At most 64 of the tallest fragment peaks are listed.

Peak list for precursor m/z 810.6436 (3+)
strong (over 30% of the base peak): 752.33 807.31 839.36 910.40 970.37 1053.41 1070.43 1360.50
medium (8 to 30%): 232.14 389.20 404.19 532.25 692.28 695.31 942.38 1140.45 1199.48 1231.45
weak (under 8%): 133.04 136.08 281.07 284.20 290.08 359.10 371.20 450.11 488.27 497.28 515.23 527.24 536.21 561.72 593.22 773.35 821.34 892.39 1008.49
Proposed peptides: {"C[Pyro-carbamidomethyl]HPGTGVDYTC[Carbamidomethyl]EC[Carbamidomethyl]ASGYQGDGR": 0.75}
Measured neutral mass: 2428.909 Da
Fragment assignments: 232.14: y(2); 404.19: y(4); 532.25: y(5); 695.31: y(6); 752.33: y(7); 839.36: y(8); 910.40: y(9); 1070.43: y(10); 1199.48: y(11); 281.07: b(2); 593.22: b(6); 692.28: b(7); 807.31: b(8); 970.37: b(9); 536.21: b(10)²⁺; 1231.45: b(11); 1360.50: b(12); 515.23: y(5)-NH3; 892.39: y(9)-H2O; 1053.41: b(10)-H2O; 942.38: a(9); 290.08: C[Carbamidomethyl]E internal; 450.11: C[Carbamidomethyl]EC[Carbamidomethyl] internal; 133.04: immonium C(cam); 136.08: immonium Y

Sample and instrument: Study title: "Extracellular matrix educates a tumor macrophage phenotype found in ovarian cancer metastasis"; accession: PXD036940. This sample is of Homo sapiens origin. Sample conditions: clinical group: ovarian cancer metastasis; extract: ECM enrichment, urea solubilization, trypsin digest. Peptides were generated by digestion with trypsin. The experiment used Q Exactive as its mass spectrometer.